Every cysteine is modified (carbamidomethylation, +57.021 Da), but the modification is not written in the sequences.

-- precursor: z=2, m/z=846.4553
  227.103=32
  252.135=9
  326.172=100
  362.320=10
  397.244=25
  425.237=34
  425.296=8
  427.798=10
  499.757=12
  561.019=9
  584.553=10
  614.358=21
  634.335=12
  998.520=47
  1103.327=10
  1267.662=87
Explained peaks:
614.36 → y_5
998.52 → y_9
1267.66 → y_12
634.34 → y_12(2+)
326.17 → b_3
425.24 → b_4
397.24 → a_4
227.10 → PE internal
Peptide call: VPEVPTAPATDAAPK(+72.02)R [very weak]
Precursor neutral mass: 1690.896 Da

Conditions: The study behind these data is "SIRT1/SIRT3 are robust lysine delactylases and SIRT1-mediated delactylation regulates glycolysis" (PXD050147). Taxonomy: Homo sapiens. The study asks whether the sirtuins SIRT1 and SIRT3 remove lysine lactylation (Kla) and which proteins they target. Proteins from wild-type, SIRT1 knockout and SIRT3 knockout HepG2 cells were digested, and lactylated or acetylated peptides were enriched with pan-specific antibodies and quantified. The sample: strain: HepG2; material: cells; health: hepatoblastoma; genotype: SIRT1 knockout; extract: lysine lactylation peptide enrichment (pan anti-Kla). Proteolysis: trypsin. MS/MS on Q Exactive HF, fragmentation by HCD.